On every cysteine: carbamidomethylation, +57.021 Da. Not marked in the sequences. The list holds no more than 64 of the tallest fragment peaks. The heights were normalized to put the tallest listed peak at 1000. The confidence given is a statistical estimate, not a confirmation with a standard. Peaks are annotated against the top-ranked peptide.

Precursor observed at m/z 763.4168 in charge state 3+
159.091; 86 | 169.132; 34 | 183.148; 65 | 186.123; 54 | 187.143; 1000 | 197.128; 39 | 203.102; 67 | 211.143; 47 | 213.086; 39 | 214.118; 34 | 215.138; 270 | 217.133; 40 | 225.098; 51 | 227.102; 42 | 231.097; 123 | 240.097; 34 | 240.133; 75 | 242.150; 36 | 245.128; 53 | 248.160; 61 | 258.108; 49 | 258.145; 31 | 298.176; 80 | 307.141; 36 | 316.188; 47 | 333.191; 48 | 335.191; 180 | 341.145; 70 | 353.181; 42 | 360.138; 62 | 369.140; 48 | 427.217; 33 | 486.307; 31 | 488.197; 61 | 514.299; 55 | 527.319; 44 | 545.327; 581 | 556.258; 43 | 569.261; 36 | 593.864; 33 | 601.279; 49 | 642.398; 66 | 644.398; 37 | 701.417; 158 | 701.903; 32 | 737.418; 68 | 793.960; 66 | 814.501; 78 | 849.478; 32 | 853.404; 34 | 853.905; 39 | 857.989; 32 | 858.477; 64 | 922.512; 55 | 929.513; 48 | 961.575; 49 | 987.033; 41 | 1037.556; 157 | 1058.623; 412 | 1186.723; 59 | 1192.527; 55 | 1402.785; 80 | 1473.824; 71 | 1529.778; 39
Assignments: no ion series assigned
Best candidate: no confident match
Measured neutral mass: 2287.229 Da

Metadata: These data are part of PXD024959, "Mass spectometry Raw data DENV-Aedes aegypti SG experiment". Organisms in this study: Aedes aegypti and Dengue virus. Protease: trypsin.